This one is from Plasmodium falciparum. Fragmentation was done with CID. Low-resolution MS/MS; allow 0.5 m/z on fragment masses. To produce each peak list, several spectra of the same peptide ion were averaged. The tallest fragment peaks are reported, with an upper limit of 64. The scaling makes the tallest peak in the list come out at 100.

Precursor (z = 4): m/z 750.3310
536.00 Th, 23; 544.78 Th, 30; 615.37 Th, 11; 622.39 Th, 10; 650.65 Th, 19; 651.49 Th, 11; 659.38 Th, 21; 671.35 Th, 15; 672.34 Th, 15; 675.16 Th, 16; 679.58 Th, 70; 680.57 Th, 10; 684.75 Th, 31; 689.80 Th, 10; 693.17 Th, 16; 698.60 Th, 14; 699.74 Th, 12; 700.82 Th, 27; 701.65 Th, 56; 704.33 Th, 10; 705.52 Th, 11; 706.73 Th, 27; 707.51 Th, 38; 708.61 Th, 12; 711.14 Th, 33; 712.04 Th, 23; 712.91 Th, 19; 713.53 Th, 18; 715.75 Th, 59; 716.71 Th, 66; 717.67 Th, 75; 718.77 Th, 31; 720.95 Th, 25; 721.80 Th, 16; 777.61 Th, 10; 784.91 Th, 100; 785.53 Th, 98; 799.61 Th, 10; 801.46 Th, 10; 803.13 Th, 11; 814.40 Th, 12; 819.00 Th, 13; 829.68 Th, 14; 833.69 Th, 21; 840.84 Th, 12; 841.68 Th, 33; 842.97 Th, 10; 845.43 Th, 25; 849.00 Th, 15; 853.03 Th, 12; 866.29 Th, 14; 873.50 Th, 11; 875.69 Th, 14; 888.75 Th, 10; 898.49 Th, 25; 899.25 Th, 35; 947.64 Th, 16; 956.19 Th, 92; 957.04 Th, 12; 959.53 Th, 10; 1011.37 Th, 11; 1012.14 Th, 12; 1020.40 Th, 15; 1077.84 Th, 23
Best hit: RGDATNDDNEDNIINSNDDRLEVVS[+79.9663]K
Estimated probability: 45%
Not ruled out: RGDATNDDNEDNIINS[+79.9663]NDDRLEVVSK (prob. 45%)
Peak assignments under the best match: {"615.37": "b6", "659.38": "b12++", "679.58": "y12-H3PO4++", "715.75": "b13++", "784.91": "y13++", "841.68": "y14++", "845.43": "b8", "898.49": "y15++", "956.19": "y16++", "959.53": "b9", "1020.40": "y17++"}